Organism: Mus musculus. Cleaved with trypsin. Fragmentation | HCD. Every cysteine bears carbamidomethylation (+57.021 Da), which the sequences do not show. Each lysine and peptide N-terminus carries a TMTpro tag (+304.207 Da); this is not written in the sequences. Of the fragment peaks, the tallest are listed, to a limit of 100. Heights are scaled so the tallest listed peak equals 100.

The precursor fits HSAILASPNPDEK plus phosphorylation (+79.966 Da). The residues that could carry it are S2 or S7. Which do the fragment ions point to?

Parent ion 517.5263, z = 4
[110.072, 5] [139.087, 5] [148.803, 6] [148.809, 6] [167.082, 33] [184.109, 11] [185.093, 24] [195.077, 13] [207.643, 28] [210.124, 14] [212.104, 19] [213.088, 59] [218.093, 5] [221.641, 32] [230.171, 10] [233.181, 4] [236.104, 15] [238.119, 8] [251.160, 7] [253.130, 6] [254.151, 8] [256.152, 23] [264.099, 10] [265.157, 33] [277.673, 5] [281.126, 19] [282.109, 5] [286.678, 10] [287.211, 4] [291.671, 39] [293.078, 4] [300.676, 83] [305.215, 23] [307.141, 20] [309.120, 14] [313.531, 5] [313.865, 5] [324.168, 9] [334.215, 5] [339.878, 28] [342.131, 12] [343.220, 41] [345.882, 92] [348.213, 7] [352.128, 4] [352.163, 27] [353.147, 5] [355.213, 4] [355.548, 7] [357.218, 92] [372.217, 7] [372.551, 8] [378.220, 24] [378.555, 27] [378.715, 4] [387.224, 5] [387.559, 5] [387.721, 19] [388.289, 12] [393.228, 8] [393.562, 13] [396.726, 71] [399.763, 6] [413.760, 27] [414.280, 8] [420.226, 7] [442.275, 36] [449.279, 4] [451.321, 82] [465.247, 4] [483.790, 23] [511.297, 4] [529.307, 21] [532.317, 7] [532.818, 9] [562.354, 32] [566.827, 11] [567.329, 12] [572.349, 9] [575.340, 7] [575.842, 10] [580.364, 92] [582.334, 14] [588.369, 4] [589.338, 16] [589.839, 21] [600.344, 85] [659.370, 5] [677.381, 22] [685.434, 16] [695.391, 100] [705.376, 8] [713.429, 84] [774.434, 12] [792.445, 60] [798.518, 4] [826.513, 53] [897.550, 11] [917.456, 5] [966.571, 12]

The assignment to S7 agrees with b(4)++ at 357.218, b(3) at 600.344 and b(4) at 713.429, while the assignment to S2 does not. Site assignment: S7 (HSAILAS[+79.9663]PNPDEK).

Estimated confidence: 99%
Annotation: {"110.072": "Imm-H", "184.109": "int PN-CO", "185.093": "int PD-CO", "212.104": "int PN", "213.088": "int PD", "221.641": "b(1)++", "256.152": "b(2)-H2O++", "265.157": "b(2)++", "291.671": "b(3)-H2O++", "300.676": "b(3)++", "305.215": "cleaved tag", "342.131": "int PDE", "348.213": "b(4)-H2O++", "352.128": "int LAS[+79.9663]", "357.218": "b(4)++", "387.721": "y(4)-H2O++", "396.726": "y(4)++", "413.760": "b(5)++", "414.280": "a(1)", "442.275": "b(1)", "449.279": "b(6)++", "451.321": "y(1)", "483.790": "b(7)-H3PO4++", "511.297": "b(2)-H2O", "529.307": "b(2)", "532.317": "b(8)-H3PO4++", "532.818": "b(8)-H3PO4++ isotope", "562.354": "y(2)-H2O", "572.349": "a(3)", "580.364": "y(2)", "582.334": "b(3)-H2O", "589.338": "b(9)-H3PO4++", "589.839": "b(9)-H3PO4++ isotope", "600.344": "b(3)", "677.381": "y(3)-H2O", "685.434": "a(4)", "695.391": "y(3)", "713.429": "b(4)", "774.434": "y(4)-H2O", "792.445": "y(4)", "798.518": "a(5)", "826.513": "b(5)", "897.550": "b(6)", "966.571": "b(7)-H3PO4"}